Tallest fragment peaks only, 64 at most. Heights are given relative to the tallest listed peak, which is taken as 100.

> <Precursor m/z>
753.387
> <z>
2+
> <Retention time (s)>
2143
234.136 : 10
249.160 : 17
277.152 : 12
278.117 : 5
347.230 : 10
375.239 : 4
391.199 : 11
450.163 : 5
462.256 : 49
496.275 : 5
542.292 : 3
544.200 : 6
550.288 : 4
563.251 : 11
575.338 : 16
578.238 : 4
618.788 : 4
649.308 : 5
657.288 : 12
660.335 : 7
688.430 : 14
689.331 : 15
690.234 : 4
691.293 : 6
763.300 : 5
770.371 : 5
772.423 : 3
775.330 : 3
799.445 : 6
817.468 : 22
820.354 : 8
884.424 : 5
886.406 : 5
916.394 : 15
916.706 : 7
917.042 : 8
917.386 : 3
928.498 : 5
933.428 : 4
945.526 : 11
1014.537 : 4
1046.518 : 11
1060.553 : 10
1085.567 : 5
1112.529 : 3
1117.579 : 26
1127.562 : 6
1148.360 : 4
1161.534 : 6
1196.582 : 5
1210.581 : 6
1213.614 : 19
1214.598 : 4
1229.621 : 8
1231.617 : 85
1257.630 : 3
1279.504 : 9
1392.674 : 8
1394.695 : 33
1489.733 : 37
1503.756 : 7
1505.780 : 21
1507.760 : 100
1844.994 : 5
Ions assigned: y4+ = 496.28, y6+ +LY = 772.42, y8+ +QN = 1014.54, y9+ +A = 1085.57, y11+ +GS = 1229.62, y12+ +Y = 1392.67, b2+ +LY = 277.15, a2+ = 249.16
Top candidate: LYGSAQNLYTFTK
Est. probability: 90%
Not ruled out: none
Modified residues: none; Formula: C70H104N16O21; Calculated mass: 1504.7562 Da; Share of listed intensity explained: 8%; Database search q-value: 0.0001; From protein: TonB-linked outer membrane protein, SusC/RagA family (SAMN05444388_102529, A0A1M5JH18); Species: Flavobacterium johnsoniae; Order taken from the database: G3-S4, Q6-N7, L8-Y9, T10-K13

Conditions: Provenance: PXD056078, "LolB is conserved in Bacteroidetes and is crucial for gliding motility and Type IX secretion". Sample organism: Flavobacterium johnsoniae. The peptides result from digestion with trypsin. MS used: timsTOF Pro.